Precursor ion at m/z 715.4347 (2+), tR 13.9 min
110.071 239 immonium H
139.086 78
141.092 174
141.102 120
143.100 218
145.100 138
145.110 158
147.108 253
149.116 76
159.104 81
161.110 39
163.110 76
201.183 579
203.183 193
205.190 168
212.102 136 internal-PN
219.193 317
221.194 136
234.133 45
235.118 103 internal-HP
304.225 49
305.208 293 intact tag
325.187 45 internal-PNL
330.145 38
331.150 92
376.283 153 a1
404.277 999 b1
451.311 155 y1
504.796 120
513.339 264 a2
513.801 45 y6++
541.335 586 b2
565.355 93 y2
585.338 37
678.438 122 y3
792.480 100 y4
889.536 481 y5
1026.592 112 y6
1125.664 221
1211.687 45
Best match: [iTRAQ8plex]-VHPNLNK[iTRAQ8plex]
Assignment confidence: 90%
Mods: an iTRAQ 8-plex tag on the N-terminus and an iTRAQ 8-plex tag on K7
Formula: C50[13C]14H108N18[15N]2O16
Monoisotopic mass: 1428.8663 Da
Precursor error: -8.0 ppm
Bonds covered: 6 of 6
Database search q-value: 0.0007
Residues the ladder does not order: none

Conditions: organism=Prorocentrum donghaiense. The digesting enzyme was trypsin. The fragmentation method was HCD, and the measurements were made on Q Exactive.